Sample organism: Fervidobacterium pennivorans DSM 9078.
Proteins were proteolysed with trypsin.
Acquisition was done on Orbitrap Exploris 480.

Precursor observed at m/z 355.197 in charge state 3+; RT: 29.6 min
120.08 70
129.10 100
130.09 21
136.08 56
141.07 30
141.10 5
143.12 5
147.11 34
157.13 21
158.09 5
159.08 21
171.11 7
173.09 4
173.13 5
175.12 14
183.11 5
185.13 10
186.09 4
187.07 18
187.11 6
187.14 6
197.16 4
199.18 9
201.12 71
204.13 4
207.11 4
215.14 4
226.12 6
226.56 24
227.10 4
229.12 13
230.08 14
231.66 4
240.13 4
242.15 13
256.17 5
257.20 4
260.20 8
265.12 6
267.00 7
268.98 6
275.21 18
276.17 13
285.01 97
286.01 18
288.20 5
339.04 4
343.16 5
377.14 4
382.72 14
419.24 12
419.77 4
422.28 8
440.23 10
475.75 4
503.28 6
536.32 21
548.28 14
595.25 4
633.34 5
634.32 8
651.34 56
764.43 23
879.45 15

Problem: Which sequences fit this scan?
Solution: IADIDNFKK
How sure: very strong

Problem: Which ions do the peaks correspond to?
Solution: 120.08 = imm F | 129.10 = y1-H2O | 130.09 = y1-NH3 | 147.11 = y1 | 157.13 = a2 | 185.13 = b2 | 257.20 = y2-H2O | 275.21 = y2 | 343.16 = internal IDN | 377.14 = internal DNF | 382.72 = y6^2 | 422.28 = y3 | 440.23 = y7^2 | 475.75 = y8^2 | 536.32 = y4 | 633.34 = y5-H2O | 634.32 = y5-NH3 | 651.34 = y5 | 764.43 = y6 | 879.45 = y7

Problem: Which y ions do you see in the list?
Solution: y1, y2, y3, y4, y5, y6, y7 and y8.

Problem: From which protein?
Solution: Diguanylate cyclase (GGDEF) domain-containing protein (Ferpe_0785, H9UBK9), residues 1105 to 1113.

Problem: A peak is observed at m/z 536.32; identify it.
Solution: What appears at m/z 536.32 is y4, namely the last 4 residues (NFKK), charge 1+.

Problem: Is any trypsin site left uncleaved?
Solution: The missed-cleavage count is 1, with no cut after K8.